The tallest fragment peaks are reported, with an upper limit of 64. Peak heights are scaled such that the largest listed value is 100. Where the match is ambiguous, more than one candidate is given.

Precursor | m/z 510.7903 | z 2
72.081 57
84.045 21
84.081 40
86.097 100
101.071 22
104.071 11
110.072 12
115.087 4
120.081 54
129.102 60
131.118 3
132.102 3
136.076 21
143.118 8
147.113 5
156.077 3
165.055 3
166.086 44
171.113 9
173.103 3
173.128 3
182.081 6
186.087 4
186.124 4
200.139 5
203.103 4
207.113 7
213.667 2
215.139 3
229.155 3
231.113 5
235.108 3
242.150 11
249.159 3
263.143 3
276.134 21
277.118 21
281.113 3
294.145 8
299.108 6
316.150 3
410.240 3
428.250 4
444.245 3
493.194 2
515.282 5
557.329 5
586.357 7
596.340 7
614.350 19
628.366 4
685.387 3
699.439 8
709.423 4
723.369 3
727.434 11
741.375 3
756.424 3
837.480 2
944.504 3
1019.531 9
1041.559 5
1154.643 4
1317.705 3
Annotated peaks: 166.086: y1+ +F | 294.145: y2+ +Q | 171.113: b2+ +VA | 428.250: b4+ +KE | 515.282: b5+ +S | 614.350: b6+ +V | 727.434: b7+ +L | 276.134: y2-H2O+ | 277.118: y2-NH3+ | 410.240: b4-H2O+ | 596.340: b6-H2O+ | 709.423: b7-H2O+ | 837.480: b8-H2O+ | 143.118: a2+ | 586.357: a6+ | 699.439: a7+ | 200.139: internal AK | 242.150: internal LQ | 316.150: internal ESV | 444.245: internal KESV | 72.081: immonium V | 84.045: immonium E-H2O | 84.081: immonium K-NH3 | 86.097: immonium L/I | 101.071: immonium Q | 120.081: immonium F
Match: VAKESVLQF, probability 99%
Theoretical neutral mass: 1019.5651 Da | Intensity explained: 68% | Bond coverage: 6 of 8 | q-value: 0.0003 | Protein match: SUMO-activating enzyme subunit 2 (UBA2, Q9UBT2) | Protein positions: 75-83 | Order not fixed by the main ion series: V1-A2, K3-E4

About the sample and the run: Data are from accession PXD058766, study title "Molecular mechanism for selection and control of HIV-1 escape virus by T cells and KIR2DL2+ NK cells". Species in the dataset: Homo sapiens and Human immunodeficiency virus 1. Experimental condition: strain: CD4.221-C*12:02; material: B lymphoblastoid cells; treatment: HIV-1 NL4-3 PolV472A infection; genotype: virus Pol V472A mutant; time: 3 days post infection; extract: HLA class I peptides (W6/32 immunoprecipitation); fraction: even fraction pool. No protease digestion was performed before the peptides were measured. Spectra from Q Exactive HF.